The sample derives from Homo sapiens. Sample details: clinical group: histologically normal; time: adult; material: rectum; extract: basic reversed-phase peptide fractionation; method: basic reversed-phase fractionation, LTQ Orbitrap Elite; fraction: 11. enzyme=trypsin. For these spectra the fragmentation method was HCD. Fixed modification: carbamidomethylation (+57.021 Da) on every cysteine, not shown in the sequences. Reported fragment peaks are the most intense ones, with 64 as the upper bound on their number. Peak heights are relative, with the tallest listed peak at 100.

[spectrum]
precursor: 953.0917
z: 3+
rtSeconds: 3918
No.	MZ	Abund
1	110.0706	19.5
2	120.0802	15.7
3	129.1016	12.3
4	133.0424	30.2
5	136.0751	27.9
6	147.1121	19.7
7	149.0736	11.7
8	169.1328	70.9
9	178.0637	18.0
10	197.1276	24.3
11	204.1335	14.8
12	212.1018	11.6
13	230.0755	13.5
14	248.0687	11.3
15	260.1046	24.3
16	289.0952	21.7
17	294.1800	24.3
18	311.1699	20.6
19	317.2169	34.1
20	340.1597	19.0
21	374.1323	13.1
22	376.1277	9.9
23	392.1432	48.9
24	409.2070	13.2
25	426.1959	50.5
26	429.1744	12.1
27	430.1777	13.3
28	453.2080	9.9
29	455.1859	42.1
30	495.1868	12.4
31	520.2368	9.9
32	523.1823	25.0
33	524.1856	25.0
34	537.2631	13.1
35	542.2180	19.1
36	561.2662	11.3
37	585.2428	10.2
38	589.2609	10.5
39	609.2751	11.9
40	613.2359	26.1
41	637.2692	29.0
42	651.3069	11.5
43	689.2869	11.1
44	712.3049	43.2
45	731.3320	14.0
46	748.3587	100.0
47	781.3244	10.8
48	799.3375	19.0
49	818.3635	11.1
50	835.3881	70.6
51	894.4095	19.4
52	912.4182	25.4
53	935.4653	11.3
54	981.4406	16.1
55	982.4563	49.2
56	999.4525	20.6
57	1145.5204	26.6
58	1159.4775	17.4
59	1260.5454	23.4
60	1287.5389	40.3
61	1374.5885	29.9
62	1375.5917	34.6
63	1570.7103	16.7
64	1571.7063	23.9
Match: MQSEHVSLSCQPVNDYFSPNQDFK
Certainty: secure
Chemical formula: C123H181N33O42S2
Precursor error: +1.7 ppm
Share of listed intensity explained: 79%
Backbone bonds with an ion: 19 of 23
Protein: HERV-H LTR-associating protein 2 (HHLA2, Q9UM44)
Protein positions: 234-257
Observed mass: 2856.253 Da
Peaks accounted for:
  110.0706 H immonium
  120.0802 F immonium
  129.1016 y1-H2O
  133.0424 C(cam) immonium
  136.0751 Y immonium
  147.1121 y1
  169.1328 int. PV-CO
  197.1276 int. PV
  212.1018 int. PN
  230.0755 int. ND
  248.0687 int. SC
  260.1046 b2
  289.0952 int. CQ
  294.1800 y2
  311.1699 int. PVN
  340.1597 int. PNQ
  376.1277 int. SCQ
  409.2070 y3
  426.1959 int. PVND
  453.2080 int. SEHV
  455.1859 int. PNQD
  520.2368 y4-NH3
  537.2631 y4
  585.2428 a5
  589.2609 int. PVNDY
  613.2359 b5
  651.3069 y5
  712.3049 b6
  731.3320 y6-NH3
  748.3587 y6
  781.3244 b7-H2O
  799.3375 b7
  818.3635 y7-NH3
  835.3881 y7
  894.4095 b8-H2O
  912.4182 b8
  981.4406 b9-H2O
  982.4563 y8
  999.4525 b9
  1145.5204 y9
  1159.4775 b10
  1260.5454 y10
  1287.5389 b11
  1374.5885 y11
  1375.5917 y11+i
  1570.7103 y13
  1571.7063 y13+i